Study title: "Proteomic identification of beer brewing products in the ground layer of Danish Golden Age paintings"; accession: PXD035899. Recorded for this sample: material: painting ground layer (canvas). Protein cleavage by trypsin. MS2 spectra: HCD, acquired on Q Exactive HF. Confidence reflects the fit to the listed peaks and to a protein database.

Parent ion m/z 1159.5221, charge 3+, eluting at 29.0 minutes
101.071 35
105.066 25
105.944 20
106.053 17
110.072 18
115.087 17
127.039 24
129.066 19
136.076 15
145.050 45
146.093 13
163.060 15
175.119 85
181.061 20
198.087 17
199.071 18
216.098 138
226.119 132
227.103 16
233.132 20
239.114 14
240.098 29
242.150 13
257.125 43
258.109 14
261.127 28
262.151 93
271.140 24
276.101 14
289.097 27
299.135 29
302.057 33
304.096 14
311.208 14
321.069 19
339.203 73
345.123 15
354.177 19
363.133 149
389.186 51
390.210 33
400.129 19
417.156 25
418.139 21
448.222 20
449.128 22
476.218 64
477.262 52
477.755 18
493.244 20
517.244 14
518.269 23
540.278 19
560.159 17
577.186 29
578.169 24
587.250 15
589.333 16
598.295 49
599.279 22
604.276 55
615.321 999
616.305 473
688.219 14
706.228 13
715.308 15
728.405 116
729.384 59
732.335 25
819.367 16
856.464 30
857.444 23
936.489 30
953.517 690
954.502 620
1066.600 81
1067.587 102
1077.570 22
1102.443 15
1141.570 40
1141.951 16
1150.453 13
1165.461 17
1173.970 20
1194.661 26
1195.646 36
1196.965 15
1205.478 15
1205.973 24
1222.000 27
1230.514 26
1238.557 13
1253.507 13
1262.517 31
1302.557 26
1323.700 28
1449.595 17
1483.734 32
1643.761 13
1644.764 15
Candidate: SQM[Oxidation]LQQSSC[Carbamidomethyl]HVM[Oxidation]QQQC[Carbamidomethyl]C[Carbamidomethyl]QQLPQIPEQSR
Confidence: high
Modified residues: oxidation on M3, carbamidomethylation on C9, oxidation on M12, carbamidomethylation on C16 and carbamidomethylation on C17
Calculated monoisotopic mass: 3475.5159 Da
Mass error: +8.2 ppm
Backbone bonds with an ion: 20 of 27
Taxon: Triticum aestivum
Observed mass: 3475.544 Da
Residues whose order the peaks leave open: S1-Q2, S8-V11, P24-E25
Ion assignments:
  954.50 y8
  616.31 y5
  363.13 b3
  216.10 b2
  226.12 int(PQ)
  1067.59 y9
  262.15 y2
  175.12 y1
  339.20 int(QLP)
  476.22 b4
  729.38 y6
  604.28 b5
  389.19 int(QM[Oxidation]L)
  598.30 y5-H2O
  257.13 int(QQ)
  1195.65 y10
  101.07 imm. Q
  390.21 y3
  1483.73 y12
  936.49 y8-H2O
  577.19 int(QQC[Carbamidomethyl]C[Carbamidomethyl])
  240.10 int(EQ-H2O)
  299.14 b3-CH4SO
  1323.70 y11
  261.13 int(M[Oxidation]L)
  289.10 int(QC[Carbamidomethyl])
  1302.56 b11
  417.16 int(QQC[Carbamidomethyl])
  732.34 b6
  1205.97 b19^2 M+1
  857.44 y7
  599.28 y5-NH3
  449.13 int(QC[Carbamidomethyl]C[Carbamidomethyl])
  448.22 a4
  233.13 int(M[Oxidation]L-CO)
  321.07 int(C[Carbamidomethyl]C[Carbamidomethyl])
  540.28 b5-CH4SO
  110.07 imm. H
  477.76 y8^2
  199.07 b2-NH3
  198.09 b2-H2O
  1449.60 b12
  227.10 int(PE)
  819.37 b7
  1644.76 y13 M+1
  345.12 b3-H2O
  1196.97 b19-NH3^2
  587.25 b5-NH3
  715.31 b6-NH3
  1205.48 b19^2
  517.24 int(QM[Oxidation]LQ)
  276.10 int(QM[Oxidation])
  258.11 int(EQ)
  1238.56 b11-CH4SO
  242.15 int(LQ)
  1253.51 b20-NH3^2
  1643.76 y13